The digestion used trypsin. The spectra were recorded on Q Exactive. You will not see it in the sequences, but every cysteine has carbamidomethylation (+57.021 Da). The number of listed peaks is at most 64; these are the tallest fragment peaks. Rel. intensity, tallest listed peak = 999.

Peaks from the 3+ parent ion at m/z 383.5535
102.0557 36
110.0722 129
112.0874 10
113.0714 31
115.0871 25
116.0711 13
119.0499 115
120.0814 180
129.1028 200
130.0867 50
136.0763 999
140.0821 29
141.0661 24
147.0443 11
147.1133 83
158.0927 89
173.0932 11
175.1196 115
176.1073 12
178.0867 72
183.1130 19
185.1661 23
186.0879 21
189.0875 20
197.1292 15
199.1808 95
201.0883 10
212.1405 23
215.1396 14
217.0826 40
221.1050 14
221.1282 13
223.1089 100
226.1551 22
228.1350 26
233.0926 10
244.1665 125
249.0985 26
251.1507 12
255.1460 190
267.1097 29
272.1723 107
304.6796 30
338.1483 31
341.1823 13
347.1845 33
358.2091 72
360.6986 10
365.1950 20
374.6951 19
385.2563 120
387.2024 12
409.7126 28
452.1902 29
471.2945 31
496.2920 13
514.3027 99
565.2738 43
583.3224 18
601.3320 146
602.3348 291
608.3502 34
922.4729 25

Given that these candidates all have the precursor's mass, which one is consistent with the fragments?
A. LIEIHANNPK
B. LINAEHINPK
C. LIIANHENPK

Answer: B
How many b and y ions does each candidate match? 4 for A, 7 for B and 4 for C.

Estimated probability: 99%
Labelled peaks: 102.0557 (immonium E) | 110.0722 (immonium H) | 129.1028 (y1-H2O) | 130.0867 (y1-NH3) | 147.1133 (y1) | 199.1808 (a2) | 226.1551 (y2-H2O) | 244.1665 (y2) | 304.6796 (y5++) | 341.1823 (y3-NH3) | 358.2091 (y3) | 471.2945 (y4) | 608.3502 (y5) | 922.4729 (y8)